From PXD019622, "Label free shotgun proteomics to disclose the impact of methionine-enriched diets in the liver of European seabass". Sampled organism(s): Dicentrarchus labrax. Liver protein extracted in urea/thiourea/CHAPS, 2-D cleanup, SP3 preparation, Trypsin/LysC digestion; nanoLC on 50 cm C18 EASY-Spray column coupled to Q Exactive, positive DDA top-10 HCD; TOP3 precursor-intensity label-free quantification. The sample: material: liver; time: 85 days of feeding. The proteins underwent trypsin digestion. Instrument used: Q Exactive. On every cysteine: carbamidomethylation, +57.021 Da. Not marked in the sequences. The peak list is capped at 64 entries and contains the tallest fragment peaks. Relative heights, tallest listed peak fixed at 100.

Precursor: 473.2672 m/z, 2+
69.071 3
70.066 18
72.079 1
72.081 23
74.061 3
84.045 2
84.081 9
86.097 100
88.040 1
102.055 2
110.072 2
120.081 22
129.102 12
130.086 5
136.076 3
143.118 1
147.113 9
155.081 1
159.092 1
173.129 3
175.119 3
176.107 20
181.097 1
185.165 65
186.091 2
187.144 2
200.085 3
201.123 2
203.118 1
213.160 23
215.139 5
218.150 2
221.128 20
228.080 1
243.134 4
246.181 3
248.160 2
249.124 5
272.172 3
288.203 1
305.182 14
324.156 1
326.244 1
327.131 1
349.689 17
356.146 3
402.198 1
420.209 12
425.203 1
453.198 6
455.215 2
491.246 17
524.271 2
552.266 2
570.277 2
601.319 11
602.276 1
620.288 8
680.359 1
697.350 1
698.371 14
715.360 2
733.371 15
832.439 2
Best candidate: IVLEAN(deam)GTK
Reliability: very high, 99%
Also possible: none
Mods: deamidation on N6; Precursor error: +2.1 ppm; Share of listed intensity explained: 67%; Bonds covered: 8 of 8; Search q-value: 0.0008; Order not shown by the fragments: none
Labelled peaks: {"y(1)": 147.11, "y(2)": 248.16, "y(3)": 305.18, "y(4)": 420.21, "y(5)": 491.25, "y(6)": 620.29, "y(7)": 733.37, "y(8)": 832.44, "b(2)": 213.16, "b(3)": 326.24, "b(7)": 698.37, "y(1)-H2O": 129.10, "y(1)-NH3": 130.09, "y(4)-H2O": 402.20, "y(6)-H2O": 602.28, "y(7)-H2O": 715.36, "b(7)-H2O": 680.36, "a(2)": 185.17, "int LE-CO": 215.14, "int LE": 243.13, "immonium V": 72.08, "immonium T": 74.06, "immonium E-H2O": 84.05, "immonium K-NH3": 84.08, "immonium L/I": 86.10, "immonium E": 102.06}